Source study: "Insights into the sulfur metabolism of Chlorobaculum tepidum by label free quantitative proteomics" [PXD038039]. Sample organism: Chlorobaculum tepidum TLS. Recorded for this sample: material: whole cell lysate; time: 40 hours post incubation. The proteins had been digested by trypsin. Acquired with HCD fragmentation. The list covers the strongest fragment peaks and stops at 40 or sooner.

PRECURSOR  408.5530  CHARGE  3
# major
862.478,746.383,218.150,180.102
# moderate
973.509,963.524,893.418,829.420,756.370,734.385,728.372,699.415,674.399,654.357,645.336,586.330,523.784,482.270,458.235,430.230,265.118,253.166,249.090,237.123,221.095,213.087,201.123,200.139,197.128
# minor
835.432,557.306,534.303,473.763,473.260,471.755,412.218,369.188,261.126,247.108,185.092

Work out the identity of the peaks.
b2-CH4SO = 197.128; y2-H2O = 200.139; y2-NH3 = 201.123; y2 = 218.150; b2 = 261.126; internal-RPD = 369.188; y4-H2O = 412.218; y4 = 430.230; y8-H2O²⁺ = 473.260; y8²⁺ = 482.270; internal-TYLR = 534.303; y5 = 586.330; y6 = 699.415; y7 = 862.478; y8 = 963.524

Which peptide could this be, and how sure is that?
IM(+15.99)TYLRPDAK, very high, 99%

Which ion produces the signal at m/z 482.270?
m/z 482.270 is identified as y8²⁺, representing the last 8 residues (TYLRPDAK), charge 2+.

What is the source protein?
S-adenosylmethionine synthase (metK, Q8KEG7), residues 165 to 174.

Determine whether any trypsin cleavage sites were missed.
No.